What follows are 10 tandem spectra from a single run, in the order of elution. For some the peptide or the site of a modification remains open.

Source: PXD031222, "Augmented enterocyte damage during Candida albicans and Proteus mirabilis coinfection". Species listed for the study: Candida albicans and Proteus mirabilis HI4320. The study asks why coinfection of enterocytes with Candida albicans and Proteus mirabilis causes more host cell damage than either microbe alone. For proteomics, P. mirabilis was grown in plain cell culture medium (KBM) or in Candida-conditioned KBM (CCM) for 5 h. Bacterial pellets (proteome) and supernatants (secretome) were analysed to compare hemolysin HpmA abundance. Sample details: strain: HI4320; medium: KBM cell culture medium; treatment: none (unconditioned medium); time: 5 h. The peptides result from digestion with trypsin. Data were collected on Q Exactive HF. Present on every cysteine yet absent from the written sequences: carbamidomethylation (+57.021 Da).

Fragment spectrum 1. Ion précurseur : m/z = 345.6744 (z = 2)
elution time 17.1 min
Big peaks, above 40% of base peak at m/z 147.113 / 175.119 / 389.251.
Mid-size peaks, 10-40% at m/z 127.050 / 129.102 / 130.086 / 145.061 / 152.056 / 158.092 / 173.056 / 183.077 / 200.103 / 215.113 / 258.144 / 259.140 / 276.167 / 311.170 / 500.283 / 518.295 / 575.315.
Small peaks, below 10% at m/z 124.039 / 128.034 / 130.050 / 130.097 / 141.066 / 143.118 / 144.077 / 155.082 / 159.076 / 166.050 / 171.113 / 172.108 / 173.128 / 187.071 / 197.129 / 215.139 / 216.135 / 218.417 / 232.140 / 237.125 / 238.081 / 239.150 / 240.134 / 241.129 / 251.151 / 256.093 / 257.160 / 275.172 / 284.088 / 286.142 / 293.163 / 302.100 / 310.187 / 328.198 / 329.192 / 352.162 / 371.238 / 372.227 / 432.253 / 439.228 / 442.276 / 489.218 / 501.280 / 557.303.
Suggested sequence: none found

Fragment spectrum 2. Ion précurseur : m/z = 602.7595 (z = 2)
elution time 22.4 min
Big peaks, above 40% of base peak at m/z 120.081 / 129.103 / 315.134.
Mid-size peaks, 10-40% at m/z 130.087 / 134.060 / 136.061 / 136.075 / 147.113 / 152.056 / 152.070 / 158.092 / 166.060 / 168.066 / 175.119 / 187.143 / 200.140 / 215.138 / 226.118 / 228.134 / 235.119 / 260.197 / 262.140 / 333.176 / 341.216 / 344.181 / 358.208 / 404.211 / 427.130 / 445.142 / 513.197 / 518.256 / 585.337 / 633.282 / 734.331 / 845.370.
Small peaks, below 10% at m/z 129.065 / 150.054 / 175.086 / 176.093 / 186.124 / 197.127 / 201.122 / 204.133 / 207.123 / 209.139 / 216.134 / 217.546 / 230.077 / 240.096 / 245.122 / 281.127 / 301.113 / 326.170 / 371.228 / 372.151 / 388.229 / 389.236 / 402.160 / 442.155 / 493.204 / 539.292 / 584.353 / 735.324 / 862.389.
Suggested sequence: unassigned

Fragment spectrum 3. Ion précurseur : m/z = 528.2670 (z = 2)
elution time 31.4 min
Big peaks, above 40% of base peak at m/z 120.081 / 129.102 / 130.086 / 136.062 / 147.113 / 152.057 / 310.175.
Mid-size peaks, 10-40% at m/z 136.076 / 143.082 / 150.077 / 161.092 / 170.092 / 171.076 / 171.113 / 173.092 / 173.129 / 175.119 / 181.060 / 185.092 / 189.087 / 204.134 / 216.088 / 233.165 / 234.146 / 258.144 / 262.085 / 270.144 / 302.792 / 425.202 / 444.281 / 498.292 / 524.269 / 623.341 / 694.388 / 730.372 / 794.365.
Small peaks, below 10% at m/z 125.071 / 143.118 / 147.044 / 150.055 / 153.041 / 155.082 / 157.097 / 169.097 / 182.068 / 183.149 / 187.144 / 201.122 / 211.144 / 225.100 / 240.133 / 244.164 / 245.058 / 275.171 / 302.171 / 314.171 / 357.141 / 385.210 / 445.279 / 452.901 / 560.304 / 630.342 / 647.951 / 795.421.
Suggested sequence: none found

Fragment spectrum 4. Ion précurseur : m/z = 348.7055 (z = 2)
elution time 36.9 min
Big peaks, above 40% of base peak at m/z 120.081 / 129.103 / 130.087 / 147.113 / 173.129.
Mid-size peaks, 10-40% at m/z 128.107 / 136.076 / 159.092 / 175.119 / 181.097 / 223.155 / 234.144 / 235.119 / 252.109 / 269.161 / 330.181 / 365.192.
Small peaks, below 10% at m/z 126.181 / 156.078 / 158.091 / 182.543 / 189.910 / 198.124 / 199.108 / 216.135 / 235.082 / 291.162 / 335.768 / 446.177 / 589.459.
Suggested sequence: no confident match

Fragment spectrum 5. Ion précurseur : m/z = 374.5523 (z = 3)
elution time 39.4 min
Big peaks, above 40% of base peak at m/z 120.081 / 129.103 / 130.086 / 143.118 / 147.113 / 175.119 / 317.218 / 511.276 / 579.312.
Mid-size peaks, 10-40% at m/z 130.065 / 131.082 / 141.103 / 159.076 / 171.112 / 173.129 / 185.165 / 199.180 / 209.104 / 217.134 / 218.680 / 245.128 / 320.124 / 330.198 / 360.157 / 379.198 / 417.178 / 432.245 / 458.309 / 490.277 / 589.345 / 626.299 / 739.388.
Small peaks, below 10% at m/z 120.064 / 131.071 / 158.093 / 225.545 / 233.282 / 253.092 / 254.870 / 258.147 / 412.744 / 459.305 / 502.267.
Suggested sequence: GIVLLDHAQR
Estimated confidence: very likely
Close rivals: n/a
Modifications: none
Calculated mass: 1120.6353 Da
Bonds covered: 5 of 9
Peaks accounted for: y1 (175.119); y4 (511.276); y5 (626.299); y6 (739.388); b2 (171.112); y1-NH3 (158.093); a2 (143.118)

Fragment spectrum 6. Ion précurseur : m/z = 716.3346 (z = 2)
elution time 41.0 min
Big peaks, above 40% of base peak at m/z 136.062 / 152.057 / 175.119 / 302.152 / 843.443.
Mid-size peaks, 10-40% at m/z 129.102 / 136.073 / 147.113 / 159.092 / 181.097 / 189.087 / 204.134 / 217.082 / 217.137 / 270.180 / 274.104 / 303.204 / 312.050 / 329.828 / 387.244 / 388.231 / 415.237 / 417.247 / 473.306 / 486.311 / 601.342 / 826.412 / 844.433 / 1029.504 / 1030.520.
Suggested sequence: none found

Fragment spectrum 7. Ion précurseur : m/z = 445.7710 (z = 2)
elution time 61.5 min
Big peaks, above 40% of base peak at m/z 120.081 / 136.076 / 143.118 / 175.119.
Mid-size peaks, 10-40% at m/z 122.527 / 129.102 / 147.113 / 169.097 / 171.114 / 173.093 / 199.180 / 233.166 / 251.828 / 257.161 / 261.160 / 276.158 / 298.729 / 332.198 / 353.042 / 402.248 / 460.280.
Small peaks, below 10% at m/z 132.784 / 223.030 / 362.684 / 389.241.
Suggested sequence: AVFIALEK
Estimated confidence: very likely
Close rivals: n/a
Modifications: none
Calculated mass: 889.5273 Da
Bonds covered: 5 of 7
Peaks accounted for: y1 (147.113); y2 (276.158); y3 (389.241); y4 (460.280); b2 (171.114); y1-H2O (129.102); a2 (143.118); internal FI-CO (233.166); internal FI (261.160); internal FIA (332.198); imm(F) (120.081)

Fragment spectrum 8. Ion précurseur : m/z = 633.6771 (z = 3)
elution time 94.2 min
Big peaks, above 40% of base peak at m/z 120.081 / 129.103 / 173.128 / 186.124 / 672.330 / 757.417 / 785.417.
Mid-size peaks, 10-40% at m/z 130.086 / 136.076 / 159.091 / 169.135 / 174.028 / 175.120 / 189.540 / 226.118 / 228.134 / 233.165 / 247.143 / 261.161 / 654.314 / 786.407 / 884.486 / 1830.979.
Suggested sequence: unassigned

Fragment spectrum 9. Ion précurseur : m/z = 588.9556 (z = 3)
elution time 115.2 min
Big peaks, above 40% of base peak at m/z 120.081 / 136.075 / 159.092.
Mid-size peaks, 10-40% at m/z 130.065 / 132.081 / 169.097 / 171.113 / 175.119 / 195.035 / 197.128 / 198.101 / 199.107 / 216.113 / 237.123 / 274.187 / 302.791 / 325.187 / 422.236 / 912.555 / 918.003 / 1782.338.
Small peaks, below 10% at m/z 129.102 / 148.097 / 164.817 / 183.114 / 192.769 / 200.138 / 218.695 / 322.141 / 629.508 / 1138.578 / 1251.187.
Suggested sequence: unidentified

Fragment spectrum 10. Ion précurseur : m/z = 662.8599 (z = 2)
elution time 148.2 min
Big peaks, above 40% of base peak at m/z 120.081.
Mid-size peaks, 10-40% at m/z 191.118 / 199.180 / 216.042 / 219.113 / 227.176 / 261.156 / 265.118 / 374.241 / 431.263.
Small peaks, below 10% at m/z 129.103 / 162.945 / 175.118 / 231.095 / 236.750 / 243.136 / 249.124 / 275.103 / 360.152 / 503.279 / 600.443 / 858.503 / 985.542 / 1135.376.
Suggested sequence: AFFTEILEAGVK
Estimated confidence: very likely
Close rivals: n/a
Modifications: none
Calculated mass: 1323.7075 Da
Bonds covered: 4 of 11
Peaks accounted for: y4 (374.241); y5 (503.279); y8 (858.503); b2 (219.113); y1-H2O (129.103); a2 (191.118); internal IL-CO (199.180); internal IL (227.176); internal EI (243.136); internal FT (249.124); imm(F) (120.081)